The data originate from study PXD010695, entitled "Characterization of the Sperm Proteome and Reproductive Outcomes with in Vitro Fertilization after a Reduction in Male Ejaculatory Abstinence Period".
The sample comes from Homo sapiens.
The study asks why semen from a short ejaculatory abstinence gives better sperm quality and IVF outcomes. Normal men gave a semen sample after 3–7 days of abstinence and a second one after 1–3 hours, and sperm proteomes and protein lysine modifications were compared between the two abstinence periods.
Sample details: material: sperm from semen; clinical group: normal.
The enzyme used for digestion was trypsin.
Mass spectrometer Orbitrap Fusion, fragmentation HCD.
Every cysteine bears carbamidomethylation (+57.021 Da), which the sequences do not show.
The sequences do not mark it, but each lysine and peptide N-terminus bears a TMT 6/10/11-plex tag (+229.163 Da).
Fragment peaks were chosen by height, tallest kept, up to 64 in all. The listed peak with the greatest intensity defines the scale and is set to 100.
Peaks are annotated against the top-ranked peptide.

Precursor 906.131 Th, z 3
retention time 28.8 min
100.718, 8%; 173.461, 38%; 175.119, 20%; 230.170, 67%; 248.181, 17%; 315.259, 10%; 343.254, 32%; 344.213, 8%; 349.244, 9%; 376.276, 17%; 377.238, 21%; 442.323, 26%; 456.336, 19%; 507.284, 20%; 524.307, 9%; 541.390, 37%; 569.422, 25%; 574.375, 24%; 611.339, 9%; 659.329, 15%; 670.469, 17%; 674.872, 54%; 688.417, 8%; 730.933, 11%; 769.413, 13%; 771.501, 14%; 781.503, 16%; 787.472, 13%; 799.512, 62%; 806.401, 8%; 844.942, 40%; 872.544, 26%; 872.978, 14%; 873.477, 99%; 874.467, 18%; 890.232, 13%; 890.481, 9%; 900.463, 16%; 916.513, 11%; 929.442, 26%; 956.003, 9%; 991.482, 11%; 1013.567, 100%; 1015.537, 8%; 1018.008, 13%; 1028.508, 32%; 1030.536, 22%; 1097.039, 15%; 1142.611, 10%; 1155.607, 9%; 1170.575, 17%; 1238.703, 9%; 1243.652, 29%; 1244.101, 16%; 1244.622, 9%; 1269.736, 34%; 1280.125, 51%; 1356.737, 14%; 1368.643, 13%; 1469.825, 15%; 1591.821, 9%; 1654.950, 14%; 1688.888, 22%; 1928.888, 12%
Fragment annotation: {"175.119": "y1 +R", "659.329": "y5", "806.401": "y6 +F", "991.482": "y8 +GQ", "674.872": "y9²⁺ +K", "1591.821": "y12 +GAD", "1688.888": "y13 +P", "844.942": "y13²⁺", "1018.008": "y16²⁺ +SCV", "1097.039": "y18²⁺ +SA", "1170.575": "y19²⁺ +F", "377.238": "b1 +F", "524.307": "b2 +F", "611.339": "b3 +S", "769.413": "b5 +AS", "929.442": "b6 +C", "1028.508": "b7 +V", "1368.643": "b11", "956.003": "b14²⁺ +KGQ", "349.244": "a1", "900.463": "precursor-NH3³⁺", "230.170": "intact tag"}
Possible sequences:
1. FFSASCVPGADKGQFPNLCR [99%]
PTMs: only the fixed ones; Chemical formula: C115[13C]8H188N30[15N]2O33S2; Species: Homo sapiens; Stretches of unproven order: G9-D11, G13-Q14, P16-C19